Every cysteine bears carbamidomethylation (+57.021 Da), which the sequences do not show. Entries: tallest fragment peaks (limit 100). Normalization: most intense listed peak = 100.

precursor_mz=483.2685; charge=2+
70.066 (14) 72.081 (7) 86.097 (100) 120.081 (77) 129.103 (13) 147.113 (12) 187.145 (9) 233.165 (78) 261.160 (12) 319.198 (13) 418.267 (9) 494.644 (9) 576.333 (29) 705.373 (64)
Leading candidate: LFEASVTAK
Confidence in the match: confident
Modified residues: none
Error: -0.5 ppm
Intensity explained: 93%
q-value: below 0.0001
Observed mass: 964.522 Da
Residues whose order the peaks leave open: L1-F2, A4-S5, T7-A8
Fragment annotation: imm L/I = 86.097 | a2 = 233.165 | imm F = 120.081 | y7 = 705.373 | y6 = 576.333 | y3 = 319.198 | y1-H2O = 129.103 | b2 = 261.160 | y1 = 147.113 | y4 = 418.267 | imm V = 72.081

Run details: Species: Microbacterium sp. Enzyme: trypsin. What were the spectra measured on? Q Exactive HF.